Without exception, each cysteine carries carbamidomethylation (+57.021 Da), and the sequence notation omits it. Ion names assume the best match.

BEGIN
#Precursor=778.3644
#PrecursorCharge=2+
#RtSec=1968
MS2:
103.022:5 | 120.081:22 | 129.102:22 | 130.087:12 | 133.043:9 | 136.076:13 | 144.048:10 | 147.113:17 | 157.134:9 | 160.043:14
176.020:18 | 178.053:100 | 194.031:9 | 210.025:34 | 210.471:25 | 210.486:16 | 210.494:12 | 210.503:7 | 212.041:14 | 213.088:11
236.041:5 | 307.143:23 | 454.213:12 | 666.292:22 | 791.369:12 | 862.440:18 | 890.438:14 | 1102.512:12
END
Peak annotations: y1 +K (147.113), y2 +C (307.143), y3 +F (454.213), y5 +PD (666.292), b6 (791.369), b7 +V (890.438), b9 +PD (1102.512), y1-18 (129.102), y1-17 (130.087), a7 (862.440), immonium F (120.081), immonium C(cam) (133.043), immonium Y (136.076)
Suggested sequence: DRELYNVPDFCK
Estimated probability: 0.90
Mods: only the fixed ones
Elemental formula: C68H102N18O22S
Monoisotopic mass: 1554.7137 Da
Backbone bonds with an ion: 5 of 11
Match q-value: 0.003
Observed mass: 1554.714 Da
Order taken from the database: D1-N6, P8-D9

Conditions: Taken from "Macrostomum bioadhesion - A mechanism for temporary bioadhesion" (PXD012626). The origin of the sample is Macrostomum lignano. Recorded for this sample: strain: DV1; material: adhesive footprints. The enzyme used for digestion was trypsin. The spectra come from Q Exactive, and fragmentation was by HCD.